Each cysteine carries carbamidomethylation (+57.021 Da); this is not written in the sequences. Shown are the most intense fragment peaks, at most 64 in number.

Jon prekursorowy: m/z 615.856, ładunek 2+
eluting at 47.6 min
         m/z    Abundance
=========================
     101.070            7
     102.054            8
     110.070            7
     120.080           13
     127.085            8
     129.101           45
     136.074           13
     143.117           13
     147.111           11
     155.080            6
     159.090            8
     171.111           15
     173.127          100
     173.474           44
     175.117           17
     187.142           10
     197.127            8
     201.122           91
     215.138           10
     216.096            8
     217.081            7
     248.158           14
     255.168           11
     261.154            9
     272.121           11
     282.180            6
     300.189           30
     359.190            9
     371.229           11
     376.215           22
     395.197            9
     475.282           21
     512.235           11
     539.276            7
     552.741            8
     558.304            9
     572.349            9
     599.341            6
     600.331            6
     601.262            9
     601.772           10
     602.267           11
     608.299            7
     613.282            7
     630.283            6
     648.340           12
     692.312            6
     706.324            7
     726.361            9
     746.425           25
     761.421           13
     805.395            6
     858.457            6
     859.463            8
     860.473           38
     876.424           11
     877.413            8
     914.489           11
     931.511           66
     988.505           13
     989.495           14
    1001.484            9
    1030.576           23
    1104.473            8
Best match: SLVANGTLVQTK [0.99]
Mods: none; Chemical formula: C53H95N15O18; Calculated mass: 1229.6980 Da; Intensity explained: 58%; Backbone bonds with an ion: 8 of 11; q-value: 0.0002; Taxon: Labeo rohita; Residues whose order the peaks leave open: S1-L2, G6-L8
Assigned peaks:
  101.070 Q immonium
  129.101 y1-H2O
  143.117 int. VA-CO
  147.111 y1
  171.111 int. VA
  173.127 a2
  187.142 int. TL-CO
  197.127 int. TL-H2O
  201.122 b2
  215.138 int. TL
  248.158 y2
  282.180 b3-H2O
  300.189 b3
  359.190 y3-NH3
  371.229 b4
  376.215 y3
  475.282 y4
  746.425 y7
  860.473 y8
  914.489 y9-NH3
  931.511 y9
  1030.576 y10

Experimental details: Material from Labeo rohita was analysed. Conditions of this sample: material: intestine tissue; treatment: vehicle (PBS injection); time: 48 hours post infection. Proteolysis: trypsin. These are HCD spectra acquired on Orbitrap Fusion.